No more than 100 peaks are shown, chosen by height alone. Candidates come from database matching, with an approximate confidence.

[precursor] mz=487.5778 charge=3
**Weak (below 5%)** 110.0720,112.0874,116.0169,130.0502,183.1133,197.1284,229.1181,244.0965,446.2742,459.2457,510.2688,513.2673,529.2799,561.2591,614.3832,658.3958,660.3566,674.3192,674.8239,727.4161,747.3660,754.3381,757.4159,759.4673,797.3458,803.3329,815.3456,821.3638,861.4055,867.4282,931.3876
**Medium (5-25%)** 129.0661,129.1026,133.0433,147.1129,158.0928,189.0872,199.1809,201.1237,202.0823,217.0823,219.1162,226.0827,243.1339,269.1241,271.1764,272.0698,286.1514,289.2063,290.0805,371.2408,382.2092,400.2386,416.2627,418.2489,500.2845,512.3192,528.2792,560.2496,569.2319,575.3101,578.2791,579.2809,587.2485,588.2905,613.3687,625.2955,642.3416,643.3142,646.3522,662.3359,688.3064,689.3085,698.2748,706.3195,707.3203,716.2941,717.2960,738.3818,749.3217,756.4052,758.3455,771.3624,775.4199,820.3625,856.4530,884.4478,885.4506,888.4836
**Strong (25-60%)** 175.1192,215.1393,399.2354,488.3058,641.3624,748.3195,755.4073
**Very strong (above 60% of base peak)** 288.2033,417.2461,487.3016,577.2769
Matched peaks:
mz,ion
112.0874,imm(R-NH3)
133.0433,imm(C(cam))
158.0928,y1-NH3
175.1192,y1
215.1393,a2
243.1339,b2
271.1764,y2-NH3
272.0698,int EC[+57.0215]-H2O
286.1514,int ER
288.2033,y2
289.2063,y2 iso1
290.0805,int EC[+57.0215]
371.2408,a3
382.2092,b3-NH3
399.2354,b3
400.2386,b3 iso1
417.2461,y3
418.2489,y3 iso1
512.3192,b4
528.2792,int ERLE
529.2799,int ERLE iso1
560.2496,y4-NH3
577.2769,y4
578.2791,y4 iso1
579.2809,y4 iso2
613.3687,a5
641.3624,b5
674.3192,y10²⁺
674.8239,y10²⁺ iso1
688.3064,y5-H2O
689.3085,y5-H2O iso1
706.3195,y5
707.3203,y5 iso1
738.3818,b6-NH3
755.4073,b6
756.4052,b6 iso1
803.3329,y6-NH3
820.3625,y6
821.3638,y6 iso1
856.4530,a7
867.4282,b7-NH3
884.4478,b7
885.4506,b7 iso1
931.3876,y7-H2O
Call: LERLENEC[+57.0215]EIR
Est. probability: 99%
Calculated monoisotopic mass: 1459.7089 Da
Source protein: Coiled-coil and C2 domain-containing protein 1B (CC2D1B, Q5T0F9)
Residues: 802-812
Taxon: Homo sapiens

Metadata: Material from Homo sapiens was analysed. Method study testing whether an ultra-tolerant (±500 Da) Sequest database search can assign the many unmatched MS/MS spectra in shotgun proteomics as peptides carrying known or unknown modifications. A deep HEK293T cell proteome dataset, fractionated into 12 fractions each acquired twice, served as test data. Experimental condition: strain: HEK293T; material: cells; method: Q Exactive, data-dependent MS/MS. Proteins were subjected to digestion with trypsin. Fragmentation was done with HCD.